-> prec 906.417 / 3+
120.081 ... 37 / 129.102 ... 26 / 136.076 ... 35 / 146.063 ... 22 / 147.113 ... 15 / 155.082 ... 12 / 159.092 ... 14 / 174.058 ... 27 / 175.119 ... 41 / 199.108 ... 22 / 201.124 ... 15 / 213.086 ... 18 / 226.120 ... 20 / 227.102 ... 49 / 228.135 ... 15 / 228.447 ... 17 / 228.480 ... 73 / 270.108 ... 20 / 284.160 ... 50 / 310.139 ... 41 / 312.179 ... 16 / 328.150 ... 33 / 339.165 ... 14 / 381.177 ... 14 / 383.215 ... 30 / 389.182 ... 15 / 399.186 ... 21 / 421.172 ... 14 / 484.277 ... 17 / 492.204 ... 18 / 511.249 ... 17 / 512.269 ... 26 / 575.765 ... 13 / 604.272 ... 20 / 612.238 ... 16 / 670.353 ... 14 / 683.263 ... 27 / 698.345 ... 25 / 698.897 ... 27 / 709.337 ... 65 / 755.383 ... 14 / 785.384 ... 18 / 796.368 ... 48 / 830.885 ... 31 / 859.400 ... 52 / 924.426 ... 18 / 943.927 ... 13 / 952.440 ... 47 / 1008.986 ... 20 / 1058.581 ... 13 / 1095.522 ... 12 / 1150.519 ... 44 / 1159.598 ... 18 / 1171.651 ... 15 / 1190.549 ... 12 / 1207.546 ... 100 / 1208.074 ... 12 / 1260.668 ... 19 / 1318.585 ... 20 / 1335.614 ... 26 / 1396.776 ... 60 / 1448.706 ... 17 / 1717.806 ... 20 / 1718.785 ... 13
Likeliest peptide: [Acetyl]-MEPETALWGPDLQGPEQSPNDAHR 99%
Mods: acetylation on the N-terminus; Backbone bonds with an ion: 16 of 23
Labelled peaks:
120.081 ... 37 unassigned / 129.102 ... 26 unassigned / 136.076 ... 35 unassigned / 146.063 ... 22 a1 / 147.113 ... 15 unassigned / 155.082 ... 12 internal-GP / 159.092 ... 14 imm(W) / 174.058 ... 27 b1 / 175.119 ... 41 y1 / 199.108 ... 22 internal-EP-CO / 201.124 ... 15 unassigned / 213.086 ... 18 internal-PD / 226.120 ... 20 unassigned / 227.102 ... 49 internal-EP / 228.135 ... 15 unassigned / 228.447 ... 17 unassigned / 228.480 ... 73 unassigned / 270.108 ... 20 internal-GPD / 284.160 ... 50 unassigned / 310.139 ... 41 internal-PET-H2O / 312.179 ... 16 y2 / 328.150 ... 33 internal-PET / 339.165 ... 14 unassigned / 381.177 ... 14 unassigned / 383.215 ... 30 y3 / 389.182 ... 15 unassigned / 399.186 ... 21 internal-PETA / 421.172 ... 14 unassigned / 484.277 ... 17 unassigned / 492.204 ... 18 unassigned / 511.249 ... 17 internal-PDLQG / 512.269 ... 26 internal-PETAL / 575.765 ... 13 y10^2 / 604.272 ... 20 y11^2 / 612.238 ... 16 b5-H2O / 670.353 ... 14 unassigned / 683.263 ... 27 b6-H2O / 698.345 ... 25 unassigned / 698.897 ... 27 unassigned / 709.337 ... 65 y6 / 755.383 ... 14 unassigned / 785.384 ... 18 unassigned / 796.368 ... 48 y7 / 830.885 ... 31 y15^2 / 859.400 ... 52 y16^2 / 924.426 ... 18 y8 / 943.927 ... 13 y17-NH3^2 / 952.440 ... 47 y17^2 / 1008.986 ... 20 y18^2 / 1058.581 ... 13 unassigned / 1095.522 ... 12 unassigned / 1150.519 ... 44 y10 / 1159.598 ... 18 unassigned / 1171.651 ... 15 unassigned / 1190.549 ... 12 unassigned / 1207.546 ... 100 y11 / 1208.074 ... 12 y22^2 / 1260.668 ... 19 unassigned / 1318.585 ... 20 y12-NH3 / 1335.614 ... 26 y12 / 1396.776 ... 60 unassigned / 1448.706 ... 17 y13 / 1717.806 ... 20 y16 / 1718.785 ... 13 unassigned

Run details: Sample origin: Homo sapiens. The peptides result from digestion with trypsin. Fragment spectra were generated by HCD and measured on Orbitrap Exploris 480.